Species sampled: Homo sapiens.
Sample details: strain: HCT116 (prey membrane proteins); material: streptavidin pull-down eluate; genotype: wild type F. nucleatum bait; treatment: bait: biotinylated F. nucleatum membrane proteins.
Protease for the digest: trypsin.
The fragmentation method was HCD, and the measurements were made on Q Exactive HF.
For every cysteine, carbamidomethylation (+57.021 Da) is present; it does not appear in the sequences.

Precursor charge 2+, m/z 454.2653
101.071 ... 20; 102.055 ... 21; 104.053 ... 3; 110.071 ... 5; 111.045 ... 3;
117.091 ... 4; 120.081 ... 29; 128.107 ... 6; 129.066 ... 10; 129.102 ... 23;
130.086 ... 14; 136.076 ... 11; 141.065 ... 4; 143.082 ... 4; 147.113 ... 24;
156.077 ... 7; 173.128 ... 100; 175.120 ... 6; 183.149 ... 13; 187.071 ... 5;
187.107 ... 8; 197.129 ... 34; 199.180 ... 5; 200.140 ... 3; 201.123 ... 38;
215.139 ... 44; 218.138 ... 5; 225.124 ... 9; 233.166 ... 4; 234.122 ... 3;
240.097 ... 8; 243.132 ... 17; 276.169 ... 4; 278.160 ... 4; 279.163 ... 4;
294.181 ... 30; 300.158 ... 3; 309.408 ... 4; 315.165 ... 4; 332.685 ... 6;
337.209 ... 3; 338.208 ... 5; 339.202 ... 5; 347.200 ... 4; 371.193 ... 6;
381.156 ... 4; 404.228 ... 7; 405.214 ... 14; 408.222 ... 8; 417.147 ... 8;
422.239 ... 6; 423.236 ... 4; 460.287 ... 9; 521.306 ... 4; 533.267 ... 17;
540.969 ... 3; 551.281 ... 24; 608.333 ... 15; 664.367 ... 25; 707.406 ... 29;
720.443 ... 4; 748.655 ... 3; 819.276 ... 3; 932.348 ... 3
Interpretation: TVVSINFK, probability 0.99
Calculated mass: 906.5175 Da | Precursor error: -1.6 ppm | Share of listed intensity explained: 42% | Cleavages seen: 6 of 7 | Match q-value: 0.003 | Protein: 5'-3' exoribonuclease 2 (XRN2, Q9H0D6) | Protein's organism: Homo sapiens | Measured neutral mass: 906.516 Da | Stretches of unproven order: T1-V2
Peaks accounted for:
mz,ion
147.113,y1
294.181,y2
408.222,y3
521.306,y4
608.333,y5
707.406,y6
201.123,b2
129.102,y1-H2O
130.086,y1-NH3
276.169,y2-H2O
173.128,a2
315.165,SIN internal
120.081,Imm-F